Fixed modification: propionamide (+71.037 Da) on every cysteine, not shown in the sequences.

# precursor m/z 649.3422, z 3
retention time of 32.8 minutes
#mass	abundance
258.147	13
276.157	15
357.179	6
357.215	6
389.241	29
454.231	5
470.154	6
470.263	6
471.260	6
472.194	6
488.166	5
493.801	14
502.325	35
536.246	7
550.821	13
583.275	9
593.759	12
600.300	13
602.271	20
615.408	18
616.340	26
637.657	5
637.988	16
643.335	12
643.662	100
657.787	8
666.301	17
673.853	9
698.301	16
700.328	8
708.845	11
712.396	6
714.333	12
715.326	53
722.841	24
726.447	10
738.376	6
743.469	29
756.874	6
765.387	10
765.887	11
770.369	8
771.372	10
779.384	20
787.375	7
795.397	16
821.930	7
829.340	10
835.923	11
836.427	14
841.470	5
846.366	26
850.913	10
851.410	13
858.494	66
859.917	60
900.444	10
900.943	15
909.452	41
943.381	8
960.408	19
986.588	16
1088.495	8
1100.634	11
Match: KVENEDMNKDQILLEK (99%)
Modified residues: none
Elemental formula: C82H140N22O30S
Calculated monoisotopic mass: 1944.9826 Da
Error: +11.4 ppm
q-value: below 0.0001
Species: Homo sapiens
Stretches of unproven order: none
Assignments: y2-H2O 258.147 | y2 276.157 | DQI internal 357.179 | b3 357.215 | y3 389.241 | b4-NH3 454.231 | DQIL internal 470.263 | b4 471.260 | b8-NH3(2+) 472.194 | ENED internal 488.166 | y8(2+) 493.801 | y4 502.325 | b9-NH3(2+) 536.246 | y9(2+) 550.821 | b5-NH3 583.275 | b10-NH3(2+) 593.759 | b5 600.300 | b10(2+) 602.271 | y5 615.408 | y10(2+) 616.340 | p-H2O(3+) 643.335 | p-NH3(3+) 643.662 | b11-NH3(2+) 657.787 | b11(2+) 666.301 | y11(2+) 673.853 | b6-NH3 698.301 | b12-NH3(2+) 714.333 | b6 715.326 | b12(2+) 722.841 | y6-NH3 726.447 | y12(2+) 738.376 | y6 743.469 | b13(2+) 779.384 | y13(2+) 795.397 | b7-NH3 829.340 | b14(2+) 835.923 | b14(2+) 13C 836.427 | y7-NH3 841.470 | b7 846.366 | y14-H2O(2+) 850.913 | y14-NH3(2+) 851.410 | y7 858.494 | y14(2+) 859.917 | b15(2+) 900.444 | y15-NH3(2+) 900.943 | y15(2+) 909.452 | b8-NH3 943.381 | b8 960.408 | y8 986.588 | y9 1100.634

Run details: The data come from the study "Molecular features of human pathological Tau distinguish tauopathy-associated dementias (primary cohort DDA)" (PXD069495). This sample is of Homo sapiens origin. Sample conditions: material: cerebral cortex; clinical group: Alzheimer disease; extract: sarkosyl-insoluble fraction. The digesting enzyme was trypsin. MS used: timsTOF Pro.